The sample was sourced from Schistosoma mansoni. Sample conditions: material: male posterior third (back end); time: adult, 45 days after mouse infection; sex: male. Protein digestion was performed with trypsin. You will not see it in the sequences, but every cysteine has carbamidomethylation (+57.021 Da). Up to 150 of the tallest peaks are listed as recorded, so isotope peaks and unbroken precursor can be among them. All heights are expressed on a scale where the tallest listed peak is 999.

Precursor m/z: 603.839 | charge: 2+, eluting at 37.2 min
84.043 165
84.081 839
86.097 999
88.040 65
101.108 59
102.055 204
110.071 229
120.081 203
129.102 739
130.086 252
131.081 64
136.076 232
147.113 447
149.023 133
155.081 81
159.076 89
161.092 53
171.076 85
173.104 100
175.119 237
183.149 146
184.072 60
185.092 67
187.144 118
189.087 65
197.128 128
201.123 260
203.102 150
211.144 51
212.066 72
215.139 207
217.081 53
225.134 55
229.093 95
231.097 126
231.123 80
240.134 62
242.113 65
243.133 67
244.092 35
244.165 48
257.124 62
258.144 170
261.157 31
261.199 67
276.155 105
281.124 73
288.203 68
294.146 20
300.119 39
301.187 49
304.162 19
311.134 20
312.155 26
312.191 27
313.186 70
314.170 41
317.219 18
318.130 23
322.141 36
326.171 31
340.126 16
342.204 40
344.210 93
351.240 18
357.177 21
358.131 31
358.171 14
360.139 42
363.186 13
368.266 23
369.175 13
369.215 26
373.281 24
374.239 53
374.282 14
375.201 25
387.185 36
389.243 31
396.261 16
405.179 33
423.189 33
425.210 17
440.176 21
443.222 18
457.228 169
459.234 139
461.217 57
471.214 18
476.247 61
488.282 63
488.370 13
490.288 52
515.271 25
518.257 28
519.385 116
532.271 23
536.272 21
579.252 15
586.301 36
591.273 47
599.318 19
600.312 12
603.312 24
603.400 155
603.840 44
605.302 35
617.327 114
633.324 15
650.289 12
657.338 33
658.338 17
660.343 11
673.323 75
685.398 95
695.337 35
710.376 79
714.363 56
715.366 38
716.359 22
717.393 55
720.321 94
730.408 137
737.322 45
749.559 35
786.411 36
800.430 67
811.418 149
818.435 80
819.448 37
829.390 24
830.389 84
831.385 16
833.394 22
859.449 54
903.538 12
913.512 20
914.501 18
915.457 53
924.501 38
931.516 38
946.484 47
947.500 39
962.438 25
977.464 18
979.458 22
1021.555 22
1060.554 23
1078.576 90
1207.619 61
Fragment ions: y1 = 147.113 | y2 = 276.155 | y3 = 389.243 | y4 = 490.288 | y6 = 710.376 | y7 = 811.418 | y8 = 924.501 | y9 = 1021.555 | y10 = 1078.576 | b4 = 396.261 | b7 = 717.393 | b8 = 818.435 | b9 = 931.516 | b10 = 1060.554 | y1-H2O = 129.102 | y1-NH3 = 130.086 | y2-H2O = 258.144 | b8-H2O = 800.430 | b9-H2O = 913.512 | b9-NH3 = 914.501 | a1 = 101.108 | a4 = 368.266 | parent^2+ = 603.840 | PIT internal = 312.191 | TGY internal = 322.141 | GPIT internal = 369.215 | TGYT internal = 423.189 | PITGYT internal = 633.324 | immonium E-H2O = 84.043 | immonium K-NH3 = 84.081 | immonium L/I = 86.097 | immonium E = 102.055 | immonium Y = 136.076
Putative IDs:
* KGPITGYTIEK [very strong, 99%]
Modified residues: none
Elemental formula: C55H91N13O17
Intensity explained: 43%
Backbone bonds with an ion: 9 of 10
Residues the ladder does not order: G6-Y7
Further peaks fit a co-eluting peptide: GTTSEIENNIK, charge 2, m/z 603.30; its peaks: b2 = 159.076 | y3 = 374.239 | y4 = 488.282 | y5 = 617.327 | y6 = 730.408 | y7 = 859.449 | y8 = 946.484